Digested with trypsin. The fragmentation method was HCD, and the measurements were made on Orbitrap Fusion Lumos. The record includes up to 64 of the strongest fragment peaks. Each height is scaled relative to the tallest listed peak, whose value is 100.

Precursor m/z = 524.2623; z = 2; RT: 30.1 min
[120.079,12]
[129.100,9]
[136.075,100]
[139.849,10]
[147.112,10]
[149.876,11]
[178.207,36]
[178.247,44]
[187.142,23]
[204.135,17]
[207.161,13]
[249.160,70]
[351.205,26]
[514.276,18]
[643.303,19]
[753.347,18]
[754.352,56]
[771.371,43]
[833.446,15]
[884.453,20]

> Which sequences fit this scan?
  YLQEYFGK (0.99)

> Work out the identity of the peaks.
136.075,Imm-Y
249.160,a2
754.352,y6-NH3
771.371,y6
351.205,y3
884.453,y7
643.303,y5
514.276,y4
753.347,y6-H2O
204.135,y2
120.079,Imm-F
147.112,y1

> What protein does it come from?
Photosystem II assembly factor Ycf39 (ycf39, Q1XDP9, Pyropia yezoensis), residues 291 to 298; number of other genes with the same peptide: 1.

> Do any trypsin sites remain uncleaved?
It has none.

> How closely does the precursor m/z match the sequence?
Taking 524.2609 as the calculated m/z, the error equals +2.6 ppm.

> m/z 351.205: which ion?
It is y3 at m/z 351.205: the last 3 residues (FGK), charge 1+.